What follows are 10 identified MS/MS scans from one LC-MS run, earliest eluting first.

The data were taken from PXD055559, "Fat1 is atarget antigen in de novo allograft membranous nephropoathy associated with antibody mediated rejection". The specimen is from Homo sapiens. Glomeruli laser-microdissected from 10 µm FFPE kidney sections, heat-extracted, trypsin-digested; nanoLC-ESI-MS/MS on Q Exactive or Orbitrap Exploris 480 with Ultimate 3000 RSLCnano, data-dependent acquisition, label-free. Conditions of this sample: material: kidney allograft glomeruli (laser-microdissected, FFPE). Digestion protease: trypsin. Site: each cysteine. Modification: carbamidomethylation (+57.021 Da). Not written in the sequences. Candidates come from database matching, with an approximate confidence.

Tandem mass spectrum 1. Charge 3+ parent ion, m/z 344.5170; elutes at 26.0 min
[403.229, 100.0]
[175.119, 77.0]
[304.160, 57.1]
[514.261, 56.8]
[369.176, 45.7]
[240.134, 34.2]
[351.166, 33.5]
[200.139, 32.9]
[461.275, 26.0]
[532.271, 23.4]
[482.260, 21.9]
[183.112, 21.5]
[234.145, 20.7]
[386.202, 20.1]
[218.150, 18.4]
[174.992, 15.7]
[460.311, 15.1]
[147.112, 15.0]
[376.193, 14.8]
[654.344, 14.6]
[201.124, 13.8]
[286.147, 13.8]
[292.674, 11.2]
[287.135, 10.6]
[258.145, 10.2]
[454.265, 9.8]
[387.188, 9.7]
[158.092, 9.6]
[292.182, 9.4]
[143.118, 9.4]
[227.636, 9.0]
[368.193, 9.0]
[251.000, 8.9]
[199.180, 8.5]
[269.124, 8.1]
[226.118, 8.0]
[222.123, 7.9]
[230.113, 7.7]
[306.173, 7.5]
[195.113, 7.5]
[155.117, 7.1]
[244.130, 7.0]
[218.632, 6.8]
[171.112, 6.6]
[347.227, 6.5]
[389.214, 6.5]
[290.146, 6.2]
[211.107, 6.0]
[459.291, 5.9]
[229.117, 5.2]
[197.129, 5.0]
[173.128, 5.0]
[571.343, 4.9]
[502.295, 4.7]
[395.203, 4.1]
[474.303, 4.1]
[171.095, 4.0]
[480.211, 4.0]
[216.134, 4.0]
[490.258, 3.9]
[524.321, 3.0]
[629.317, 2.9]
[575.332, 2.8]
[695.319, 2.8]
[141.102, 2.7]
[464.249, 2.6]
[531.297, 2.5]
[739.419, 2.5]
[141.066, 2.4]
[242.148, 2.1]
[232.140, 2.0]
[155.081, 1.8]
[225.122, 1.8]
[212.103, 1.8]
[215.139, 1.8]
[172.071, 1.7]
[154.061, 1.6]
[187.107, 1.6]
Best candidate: EKEIEVER
Estimated confidence: 99%
Fragment assignments: 403.229: y3+, 175.119: y1+, 304.160: y2+, 514.261: y4-H2O+, 369.176: b3-H2O+, 240.134: b2-H2O+, 532.271: y4+, 482.260: b4-H2O+, 386.202: y3-NH3+, 201.124: internal EV-CO, 286.147: y2-H2O+, 287.135: y2-NH3+, 258.145: b2+, 387.188: b3+, 158.092: y1-NH3+, 211.107: internal EV-H2O, 229.117: internal EV, 629.317: b5+

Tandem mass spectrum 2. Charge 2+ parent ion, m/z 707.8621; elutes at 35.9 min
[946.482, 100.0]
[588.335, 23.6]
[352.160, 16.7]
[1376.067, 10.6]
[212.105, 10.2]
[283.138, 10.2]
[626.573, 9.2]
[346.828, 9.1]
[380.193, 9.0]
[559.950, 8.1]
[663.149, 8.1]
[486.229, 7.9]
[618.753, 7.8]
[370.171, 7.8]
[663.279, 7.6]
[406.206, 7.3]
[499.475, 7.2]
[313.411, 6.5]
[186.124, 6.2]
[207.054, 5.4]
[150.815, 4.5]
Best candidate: GGPASVPSSSPGTSVK
Estimated confidence: 90%
Fragment assignments: 946.482: y10+, 588.335: y6+, 352.160: b5-H2O+, 212.105: b3+, 283.138: b4+, 370.171: b5+

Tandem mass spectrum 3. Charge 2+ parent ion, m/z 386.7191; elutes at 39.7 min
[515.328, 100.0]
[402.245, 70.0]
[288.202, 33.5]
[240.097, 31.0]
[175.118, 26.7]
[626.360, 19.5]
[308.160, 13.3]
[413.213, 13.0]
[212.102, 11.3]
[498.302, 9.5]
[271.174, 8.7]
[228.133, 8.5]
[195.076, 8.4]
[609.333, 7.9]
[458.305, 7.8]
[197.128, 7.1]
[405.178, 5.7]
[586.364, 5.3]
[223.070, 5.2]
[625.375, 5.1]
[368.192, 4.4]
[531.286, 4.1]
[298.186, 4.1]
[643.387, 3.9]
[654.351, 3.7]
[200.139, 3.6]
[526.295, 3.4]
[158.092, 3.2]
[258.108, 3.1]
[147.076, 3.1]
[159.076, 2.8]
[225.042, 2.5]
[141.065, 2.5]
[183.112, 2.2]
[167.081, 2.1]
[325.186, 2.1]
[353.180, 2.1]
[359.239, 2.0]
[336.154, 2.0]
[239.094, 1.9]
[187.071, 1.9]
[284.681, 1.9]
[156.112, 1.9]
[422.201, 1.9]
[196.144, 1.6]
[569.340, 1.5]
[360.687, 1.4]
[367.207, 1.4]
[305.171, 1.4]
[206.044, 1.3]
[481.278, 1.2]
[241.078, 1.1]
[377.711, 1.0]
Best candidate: GEAGVALR
Estimated confidence: 95%
Fragment assignments: 515.328: y5+, 288.202: y2+, 240.097: b3-H2O+, 175.118: y1+, 498.302: y5-NH3+, 271.174: y2-NH3+, 228.133: internal AGV, 458.305: y4+, 586.364: y6+, 158.092: y1-NH3+, 258.108: b3+, 159.076: a2+, 359.239: y3+, 187.071: b2+, 569.340: y6-NH3+, 377.711: prec-H2O++

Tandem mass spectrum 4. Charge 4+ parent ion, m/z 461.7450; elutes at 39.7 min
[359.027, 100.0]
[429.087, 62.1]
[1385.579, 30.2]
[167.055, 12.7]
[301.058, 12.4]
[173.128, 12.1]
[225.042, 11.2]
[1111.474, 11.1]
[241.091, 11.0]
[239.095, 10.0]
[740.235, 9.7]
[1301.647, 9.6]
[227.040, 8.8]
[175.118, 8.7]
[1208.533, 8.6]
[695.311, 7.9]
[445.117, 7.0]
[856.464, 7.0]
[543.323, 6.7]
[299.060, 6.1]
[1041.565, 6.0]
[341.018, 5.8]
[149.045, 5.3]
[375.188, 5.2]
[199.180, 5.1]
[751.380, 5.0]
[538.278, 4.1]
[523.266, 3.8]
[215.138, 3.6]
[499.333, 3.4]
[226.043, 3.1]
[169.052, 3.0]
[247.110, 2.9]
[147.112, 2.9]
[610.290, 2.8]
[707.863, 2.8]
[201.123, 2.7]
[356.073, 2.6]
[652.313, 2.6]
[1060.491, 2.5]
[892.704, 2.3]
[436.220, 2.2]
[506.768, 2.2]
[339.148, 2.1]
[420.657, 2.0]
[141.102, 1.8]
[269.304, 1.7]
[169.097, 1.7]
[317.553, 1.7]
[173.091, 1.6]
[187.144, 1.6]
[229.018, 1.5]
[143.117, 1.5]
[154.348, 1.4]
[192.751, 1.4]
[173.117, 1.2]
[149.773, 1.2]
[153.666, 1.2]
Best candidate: LTQSLDSDKPMEPVKR
Estimated confidence: 90%
Fragment assignments: 1301.647: y11+, 175.118: y1+, 856.464: y7+, 751.380: y13++, 215.138: b2+, 499.333: y4+, 707.863: y12++, 187.144: a2+

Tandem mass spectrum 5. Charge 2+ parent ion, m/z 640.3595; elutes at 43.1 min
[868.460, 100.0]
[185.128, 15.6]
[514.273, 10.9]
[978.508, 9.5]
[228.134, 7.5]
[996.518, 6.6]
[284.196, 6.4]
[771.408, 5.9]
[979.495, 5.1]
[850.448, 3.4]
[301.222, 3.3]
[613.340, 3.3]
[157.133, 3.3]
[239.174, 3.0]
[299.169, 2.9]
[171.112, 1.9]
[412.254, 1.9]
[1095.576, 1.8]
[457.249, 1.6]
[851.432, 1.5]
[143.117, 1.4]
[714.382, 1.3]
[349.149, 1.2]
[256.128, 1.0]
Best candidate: IAVQPGTVGPQGR
Estimated confidence: 99%
Fragment assignments: 868.460: y9+, 185.128: b2+, 514.273: y5+, 978.508: y10-H2O+, 228.134: internal VQ, 996.518: y10+, 284.196: b3+, 771.408: y8+, 979.495: y10-NH3+, 850.448: y9-H2O+, 613.340: y6+, 157.133: a2+, 299.169: internal AVQ, 171.112: internal AV, 412.254: b4+, 457.249: y4+, 851.432: y9-NH3+, 143.117: internal AV-CO, 714.382: y7+, 256.128: internal PGT

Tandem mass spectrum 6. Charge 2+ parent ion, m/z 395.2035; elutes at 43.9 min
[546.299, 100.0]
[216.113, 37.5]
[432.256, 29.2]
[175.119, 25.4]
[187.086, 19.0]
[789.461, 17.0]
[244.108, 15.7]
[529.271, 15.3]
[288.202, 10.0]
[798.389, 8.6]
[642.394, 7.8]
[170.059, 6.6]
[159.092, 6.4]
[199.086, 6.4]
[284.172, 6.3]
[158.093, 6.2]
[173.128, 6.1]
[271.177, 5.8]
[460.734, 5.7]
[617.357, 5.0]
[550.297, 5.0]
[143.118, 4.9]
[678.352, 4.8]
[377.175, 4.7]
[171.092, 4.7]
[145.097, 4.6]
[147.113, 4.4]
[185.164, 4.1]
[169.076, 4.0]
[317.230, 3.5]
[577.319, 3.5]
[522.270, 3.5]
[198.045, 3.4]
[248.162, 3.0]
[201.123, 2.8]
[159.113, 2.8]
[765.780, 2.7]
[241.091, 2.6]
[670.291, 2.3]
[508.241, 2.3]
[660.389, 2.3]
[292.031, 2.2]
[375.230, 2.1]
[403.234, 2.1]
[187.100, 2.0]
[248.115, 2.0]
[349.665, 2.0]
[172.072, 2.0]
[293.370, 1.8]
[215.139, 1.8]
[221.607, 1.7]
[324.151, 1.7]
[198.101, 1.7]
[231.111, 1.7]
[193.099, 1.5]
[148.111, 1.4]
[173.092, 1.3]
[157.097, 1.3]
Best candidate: GWNGSLR
Estimated confidence: 99%
Fragment assignments: 546.299: y5+, 216.113: a2+, 432.256: y4+, 175.119: y1+, 244.108: b2+, 529.271: y5-NH3+, 288.202: y2+, 159.092: imm. W, 158.093: y1-NH3+, 173.128: internal SL-CO, 271.177: y2-NH3+, 201.123: internal SL, 375.230: y3+, 172.072: internal NG

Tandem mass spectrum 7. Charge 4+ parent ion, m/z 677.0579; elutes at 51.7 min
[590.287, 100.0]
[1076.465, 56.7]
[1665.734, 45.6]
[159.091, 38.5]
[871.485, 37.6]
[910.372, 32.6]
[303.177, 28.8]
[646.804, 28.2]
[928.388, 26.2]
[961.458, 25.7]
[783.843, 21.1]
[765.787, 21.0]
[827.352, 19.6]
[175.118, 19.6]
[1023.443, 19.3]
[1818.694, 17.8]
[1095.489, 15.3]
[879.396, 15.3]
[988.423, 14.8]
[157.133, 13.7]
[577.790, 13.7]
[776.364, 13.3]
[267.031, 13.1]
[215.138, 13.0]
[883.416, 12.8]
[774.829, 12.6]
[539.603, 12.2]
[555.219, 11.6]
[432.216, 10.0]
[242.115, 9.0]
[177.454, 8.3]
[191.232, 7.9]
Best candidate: FNAHGDANTIVCNSKDGGAWGTEQR
Estimated confidence: 90%
Fragment assignments: 590.287: y5+, 1076.465: y10+, 159.091: imm. W, 910.372: b9-H2O+, 303.177: y2+, 928.388: b9+, 175.118: y1+, 776.364: y6+, 215.138: internal TI, 774.829: y14-NH3++, 432.216: y3+

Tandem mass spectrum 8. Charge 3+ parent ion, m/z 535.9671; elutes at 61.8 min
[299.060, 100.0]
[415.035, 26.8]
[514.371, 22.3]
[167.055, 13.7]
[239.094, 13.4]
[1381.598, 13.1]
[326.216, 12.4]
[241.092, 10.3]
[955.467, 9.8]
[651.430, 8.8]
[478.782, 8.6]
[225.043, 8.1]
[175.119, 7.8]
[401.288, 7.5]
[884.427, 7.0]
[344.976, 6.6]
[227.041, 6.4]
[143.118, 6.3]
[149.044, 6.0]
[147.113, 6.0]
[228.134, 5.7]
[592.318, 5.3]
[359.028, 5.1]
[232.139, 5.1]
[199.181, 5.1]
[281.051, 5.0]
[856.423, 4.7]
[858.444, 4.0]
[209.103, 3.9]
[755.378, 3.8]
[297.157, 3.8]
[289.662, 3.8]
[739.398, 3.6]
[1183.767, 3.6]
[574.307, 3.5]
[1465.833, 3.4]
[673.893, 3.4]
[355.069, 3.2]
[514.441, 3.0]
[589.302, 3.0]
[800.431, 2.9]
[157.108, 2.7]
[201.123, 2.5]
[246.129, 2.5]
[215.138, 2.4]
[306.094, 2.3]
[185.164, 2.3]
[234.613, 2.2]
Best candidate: RPGPPSYEAHLLLR
Estimated confidence: 99%
Fragment assignments: 514.371: y4+, 326.216: y5++, 955.467: b9+, 651.430: y5+, 175.119: y1+, 401.288: y3+, 884.427: b8+, 592.318: b6+, 755.378: b7+, 574.307: b6-H2O+, 157.108: y1-H2O+

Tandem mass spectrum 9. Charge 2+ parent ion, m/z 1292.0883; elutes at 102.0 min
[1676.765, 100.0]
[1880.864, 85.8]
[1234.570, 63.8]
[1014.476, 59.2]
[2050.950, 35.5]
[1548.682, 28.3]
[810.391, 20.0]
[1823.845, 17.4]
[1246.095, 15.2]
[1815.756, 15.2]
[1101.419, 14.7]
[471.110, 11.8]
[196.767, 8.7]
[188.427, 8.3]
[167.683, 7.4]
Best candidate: ADSCVGLGFGAGSGIGYGFGGPGFGYR
Estimated confidence: 90%
Fragment assignments: 1676.765: y18+, 1880.864: y20+, 1234.570: y12+, 1014.476: y10+, 2050.950: y22+, 810.391: y8+, 1823.845: y19+

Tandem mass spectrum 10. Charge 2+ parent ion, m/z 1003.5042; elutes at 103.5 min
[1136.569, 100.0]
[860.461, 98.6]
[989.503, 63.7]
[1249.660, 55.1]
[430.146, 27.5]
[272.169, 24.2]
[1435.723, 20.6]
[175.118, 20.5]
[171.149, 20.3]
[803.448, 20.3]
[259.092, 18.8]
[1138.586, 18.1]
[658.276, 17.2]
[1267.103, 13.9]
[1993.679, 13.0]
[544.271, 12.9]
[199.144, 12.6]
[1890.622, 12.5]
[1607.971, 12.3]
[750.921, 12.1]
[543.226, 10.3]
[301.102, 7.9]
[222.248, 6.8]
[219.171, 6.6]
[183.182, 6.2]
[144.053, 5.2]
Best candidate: VVAGDEWLFEGPGTYIPR
Estimated confidence: 99%
Fragment assignments: 1136.569: y10+, 860.461: y8+, 989.503: y9+, 1249.660: y11+, 272.169: y2+, 1435.723: y12+, 175.118: y1+, 171.149: a2+, 803.448: y7+, 199.144: b2+